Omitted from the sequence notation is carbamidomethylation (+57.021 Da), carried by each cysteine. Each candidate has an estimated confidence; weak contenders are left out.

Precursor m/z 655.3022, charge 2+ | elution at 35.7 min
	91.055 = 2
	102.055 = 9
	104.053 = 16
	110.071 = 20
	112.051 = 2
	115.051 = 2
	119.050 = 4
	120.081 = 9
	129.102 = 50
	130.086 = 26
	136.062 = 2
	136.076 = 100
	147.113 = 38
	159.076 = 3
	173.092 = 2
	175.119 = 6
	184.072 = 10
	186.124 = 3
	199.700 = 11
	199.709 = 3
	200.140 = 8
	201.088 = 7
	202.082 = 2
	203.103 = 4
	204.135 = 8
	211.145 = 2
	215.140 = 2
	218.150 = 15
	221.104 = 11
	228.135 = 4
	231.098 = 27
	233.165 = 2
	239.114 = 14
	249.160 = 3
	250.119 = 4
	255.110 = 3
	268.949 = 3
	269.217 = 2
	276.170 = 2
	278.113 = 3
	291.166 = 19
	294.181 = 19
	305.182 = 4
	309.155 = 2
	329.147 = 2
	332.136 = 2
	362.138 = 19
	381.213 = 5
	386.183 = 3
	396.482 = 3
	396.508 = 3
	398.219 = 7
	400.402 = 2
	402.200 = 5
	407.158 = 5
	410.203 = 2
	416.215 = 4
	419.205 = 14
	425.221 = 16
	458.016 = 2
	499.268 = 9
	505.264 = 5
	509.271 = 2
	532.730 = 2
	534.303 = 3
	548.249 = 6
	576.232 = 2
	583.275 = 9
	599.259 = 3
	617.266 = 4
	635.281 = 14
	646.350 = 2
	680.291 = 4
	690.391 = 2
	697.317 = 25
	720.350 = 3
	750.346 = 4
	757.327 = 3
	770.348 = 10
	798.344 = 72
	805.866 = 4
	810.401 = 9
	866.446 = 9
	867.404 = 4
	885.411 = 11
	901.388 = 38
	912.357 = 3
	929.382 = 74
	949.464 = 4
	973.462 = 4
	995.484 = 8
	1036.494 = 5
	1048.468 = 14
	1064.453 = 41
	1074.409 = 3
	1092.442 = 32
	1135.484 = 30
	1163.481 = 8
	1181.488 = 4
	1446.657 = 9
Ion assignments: imm(E) 102.055 | imm(M) 104.053 | imm(F) 120.081 | y1-H2O 129.102 | y1-NH3 130.086 | imm(Y) 136.076 | y1 147.113 | y2-H2O 200.140 | y2 218.150 | y3 381.213 | b3 419.205 | b4 548.249 | b5-H2O 617.266 | b5 635.281 | a6 770.348 | b6 798.344 | a7 901.388 | b7-NH3 912.357 | b7 929.382 | a8 1064.453 | b8 1092.442 | y9-H2O 1135.484 | b9 1163.481
Matches: {"RFDESYMYAK": 0.90}
Modified residues: none
Precursor mass error: +6.8 ppm
Matched intensity: 58%
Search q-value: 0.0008
Observed mass: 1308.590 Da

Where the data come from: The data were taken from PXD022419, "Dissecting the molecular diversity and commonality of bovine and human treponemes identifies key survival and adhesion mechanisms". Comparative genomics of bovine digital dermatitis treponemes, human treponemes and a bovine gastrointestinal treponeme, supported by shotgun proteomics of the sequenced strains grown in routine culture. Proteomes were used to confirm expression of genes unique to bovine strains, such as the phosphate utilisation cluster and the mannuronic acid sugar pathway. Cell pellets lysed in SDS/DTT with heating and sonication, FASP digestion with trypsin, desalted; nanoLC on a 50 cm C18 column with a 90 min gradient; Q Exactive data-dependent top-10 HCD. Recorded for this sample: organism: Treponema phagedenis; material: cell pellet. Enzyme used for proteolysis: trypsin. Spectrometer: Q Exactive.